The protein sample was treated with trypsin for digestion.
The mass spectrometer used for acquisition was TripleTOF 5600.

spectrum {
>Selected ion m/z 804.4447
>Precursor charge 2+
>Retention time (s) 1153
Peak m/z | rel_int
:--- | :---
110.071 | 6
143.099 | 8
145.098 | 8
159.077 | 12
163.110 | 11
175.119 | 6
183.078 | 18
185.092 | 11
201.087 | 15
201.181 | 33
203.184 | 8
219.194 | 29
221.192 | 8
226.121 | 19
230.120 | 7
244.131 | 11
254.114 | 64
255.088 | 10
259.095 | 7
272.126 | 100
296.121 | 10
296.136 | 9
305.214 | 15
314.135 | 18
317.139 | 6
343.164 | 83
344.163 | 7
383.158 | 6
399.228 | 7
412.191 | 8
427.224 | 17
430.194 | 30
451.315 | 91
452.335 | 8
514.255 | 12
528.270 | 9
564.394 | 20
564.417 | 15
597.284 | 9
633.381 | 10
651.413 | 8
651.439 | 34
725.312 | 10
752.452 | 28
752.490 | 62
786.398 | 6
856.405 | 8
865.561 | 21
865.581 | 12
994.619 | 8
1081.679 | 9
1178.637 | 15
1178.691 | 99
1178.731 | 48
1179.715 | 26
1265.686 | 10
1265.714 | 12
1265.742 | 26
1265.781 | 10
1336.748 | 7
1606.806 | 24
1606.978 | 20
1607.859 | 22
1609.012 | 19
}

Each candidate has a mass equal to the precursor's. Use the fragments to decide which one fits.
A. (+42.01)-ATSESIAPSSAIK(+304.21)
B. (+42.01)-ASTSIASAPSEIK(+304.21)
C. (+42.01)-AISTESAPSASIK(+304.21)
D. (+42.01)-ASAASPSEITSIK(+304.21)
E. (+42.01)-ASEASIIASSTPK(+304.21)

(D)

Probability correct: 0.99
Interpreted peaks:
* 159.077 = int SA
* 183.078 = b(2)-H2O
* 185.092 = int SP
* 201.087 = b(2)
* 244.131 = a(3)
* 254.114 = b(3)-H2O
* 272.126 = b(3)
* 305.214 = intact tag
* 314.135 = int PSE
* 343.164 = b(4)
* 412.191 = b(5)-H2O
* 430.194 = b(5)
* 451.315 = y(1)
* 528.270 = int PSEIT
* 564.394 = y(2)
* 651.439 = y(3)
* 725.312 = b(8)-H2O
* 752.490 = y(4)
* 856.405 = b(9)
* 865.561 = y(5)
* 994.619 = y(6)
* 1178.691 = y(8)
* 1265.714 = y(9)
* 1336.748 = y(10)